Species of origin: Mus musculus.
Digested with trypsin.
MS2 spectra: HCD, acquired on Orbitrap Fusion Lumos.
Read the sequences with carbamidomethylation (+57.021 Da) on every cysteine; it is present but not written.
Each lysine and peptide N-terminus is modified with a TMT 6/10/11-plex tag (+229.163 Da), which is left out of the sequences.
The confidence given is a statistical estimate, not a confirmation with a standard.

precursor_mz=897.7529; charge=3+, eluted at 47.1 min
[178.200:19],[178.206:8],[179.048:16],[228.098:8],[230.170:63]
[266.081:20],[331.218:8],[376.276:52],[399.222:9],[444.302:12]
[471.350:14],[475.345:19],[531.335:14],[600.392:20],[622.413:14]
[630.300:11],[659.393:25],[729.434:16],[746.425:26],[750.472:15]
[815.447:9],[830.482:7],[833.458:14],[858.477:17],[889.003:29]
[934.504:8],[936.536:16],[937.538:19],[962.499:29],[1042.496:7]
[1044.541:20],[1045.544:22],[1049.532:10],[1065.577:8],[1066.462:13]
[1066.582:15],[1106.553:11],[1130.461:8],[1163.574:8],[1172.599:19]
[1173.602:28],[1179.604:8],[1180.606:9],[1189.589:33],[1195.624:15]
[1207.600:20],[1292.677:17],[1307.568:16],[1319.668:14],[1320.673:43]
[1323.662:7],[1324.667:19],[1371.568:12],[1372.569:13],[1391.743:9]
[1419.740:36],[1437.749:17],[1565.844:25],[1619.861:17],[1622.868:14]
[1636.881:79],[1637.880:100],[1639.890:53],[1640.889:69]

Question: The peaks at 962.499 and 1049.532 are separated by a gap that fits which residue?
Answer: Observed 87.033, residue mass 87.032, matched to serine (S).

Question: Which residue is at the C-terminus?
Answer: C, cysteine.

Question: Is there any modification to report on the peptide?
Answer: Yes, the peptide carries oxidation on M20.

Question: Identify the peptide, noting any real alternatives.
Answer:
1. TLSQSSESGTLPSGPPGHTM[Oxidation]EVSC [almost certain]

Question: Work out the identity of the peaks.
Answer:
ion	m/z
y1	179.048
intact tag	230.170
y2	266.081
b1	331.218
TLPS internal	399.222
b2	444.302
b3	531.335
b4	659.393
b5	746.425
b6-H2O	815.447
b6	833.458
a7	934.504
b7	962.499
b8	1049.532
y10-CH4SO	1066.462
b9	1106.553
y10	1130.461
a10	1179.604
a10 isotope	1180.606
b10-H2O	1189.589
b10	1207.600
y13-CH4SO	1307.568
y13	1371.568
y13 isotope	1372.569

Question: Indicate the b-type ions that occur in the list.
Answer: b1, b2, b3, b4, b5, b6, b7, b8, b9 and b10.

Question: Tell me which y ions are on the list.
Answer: y1, y2, y10 and y13.

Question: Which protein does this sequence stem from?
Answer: Protein NDRG2 (Ndrg2, Q9QYG0), residues 348 to 371.